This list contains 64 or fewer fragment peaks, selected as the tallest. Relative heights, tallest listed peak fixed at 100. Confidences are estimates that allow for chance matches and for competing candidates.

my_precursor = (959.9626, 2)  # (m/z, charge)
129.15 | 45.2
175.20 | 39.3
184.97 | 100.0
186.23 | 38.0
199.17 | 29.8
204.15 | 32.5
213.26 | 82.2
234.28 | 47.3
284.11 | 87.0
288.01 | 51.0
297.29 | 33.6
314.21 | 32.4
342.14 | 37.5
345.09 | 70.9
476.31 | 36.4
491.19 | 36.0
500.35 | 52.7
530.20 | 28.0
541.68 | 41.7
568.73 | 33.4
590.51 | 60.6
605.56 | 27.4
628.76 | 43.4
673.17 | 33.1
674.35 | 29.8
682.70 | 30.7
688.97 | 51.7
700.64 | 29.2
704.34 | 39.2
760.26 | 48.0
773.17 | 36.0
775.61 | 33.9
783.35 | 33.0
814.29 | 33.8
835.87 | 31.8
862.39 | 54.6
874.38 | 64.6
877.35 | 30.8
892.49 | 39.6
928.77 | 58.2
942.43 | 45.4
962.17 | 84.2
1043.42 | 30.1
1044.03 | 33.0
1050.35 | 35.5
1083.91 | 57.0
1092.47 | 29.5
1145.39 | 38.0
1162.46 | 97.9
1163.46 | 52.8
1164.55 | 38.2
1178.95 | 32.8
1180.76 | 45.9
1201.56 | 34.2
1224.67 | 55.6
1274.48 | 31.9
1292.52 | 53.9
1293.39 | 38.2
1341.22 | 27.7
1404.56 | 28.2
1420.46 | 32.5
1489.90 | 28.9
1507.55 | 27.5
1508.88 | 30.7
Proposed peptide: LVAESQECQNLNDQLSK
Match probability: 99%
Modified residues: none
Calculated monoisotopic mass: 1917.9102 Da
Share of listed intensity explained: 22%
Assignments: 234.28 (y2 +SK), 590.51 (y5 +DQL), 704.34 (y6 +N), 530.20 (y9^2 +QNL), 1162.46 (y10 +C), 213.26 (b2 +LV), 284.11 (b3 +A), 500.35 (b5 +ES), 129.15 (y1-H2O), 1489.90 (y13-NH3), 1163.46 (y10+i)

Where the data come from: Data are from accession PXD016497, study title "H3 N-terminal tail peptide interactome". The sample derives from Xenopus laevis. Conditions of this sample: material: egg extract; extract: biotinylated H3.3 N-terminal tail peptide pull-down, streptavidin beads. For digestion, trypsin was used. Run on Orbitrap Fusion, fragmented with HCD. Low-resolution MS/MS; allow 0.5 m/z on fragment masses.